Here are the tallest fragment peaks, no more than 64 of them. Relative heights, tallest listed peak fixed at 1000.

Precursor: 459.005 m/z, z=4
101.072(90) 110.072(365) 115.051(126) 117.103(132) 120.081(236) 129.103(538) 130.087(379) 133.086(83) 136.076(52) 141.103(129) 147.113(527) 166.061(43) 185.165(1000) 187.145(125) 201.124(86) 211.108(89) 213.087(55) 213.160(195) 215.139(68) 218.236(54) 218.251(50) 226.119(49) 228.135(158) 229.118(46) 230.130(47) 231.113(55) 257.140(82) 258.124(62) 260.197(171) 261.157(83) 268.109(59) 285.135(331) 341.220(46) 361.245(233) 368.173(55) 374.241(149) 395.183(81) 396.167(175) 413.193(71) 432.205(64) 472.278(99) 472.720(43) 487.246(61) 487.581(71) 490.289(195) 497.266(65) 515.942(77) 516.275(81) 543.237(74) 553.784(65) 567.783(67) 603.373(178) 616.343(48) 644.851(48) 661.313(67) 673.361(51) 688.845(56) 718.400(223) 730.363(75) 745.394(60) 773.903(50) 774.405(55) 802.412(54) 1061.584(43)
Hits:
1) LVQFHFTK[GG]DLETLK - 99%
Mods: a diglycine remnant of ubiquitin on K8 | Chemical formula: C85H133N21O24 | Species: Homo sapiens | Precursor neutral mass: 1831.991 Da
Ions assigned: a2 at 185.17; y1-H2O at 129.10; y1 at 147.11; y1-NH3 at 130.09; immonium H at 110.07; internal-FH at 285.14; immonium F at 120.08; y3 at 361.25; y6 at 718.40; y4 at 490.29; b2 at 213.16; y5 at 603.37; y2 at 260.20; internal-VQ at 228.14; internal-TL-CO at 187.15; y4-H2O at 472.28; immonium Q at 101.07; internal-DL-CO at 201.12; internal-FH-CO at 257.14; internal-QFH at 413.19; internal-TL at 215.14; internal-FHF at 432.21; y12-NH3 2+ at 802.41; y10 2+ at 673.36; b3 at 341.22; internal-DL at 229.12; y8 at 1061.58

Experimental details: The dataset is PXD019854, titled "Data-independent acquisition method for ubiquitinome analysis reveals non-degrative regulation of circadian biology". The biological source of the sample is Homo sapiens. Proteins were subjected to digestion with trypsin. Data were collected with HCD fragmentation on Q Exactive.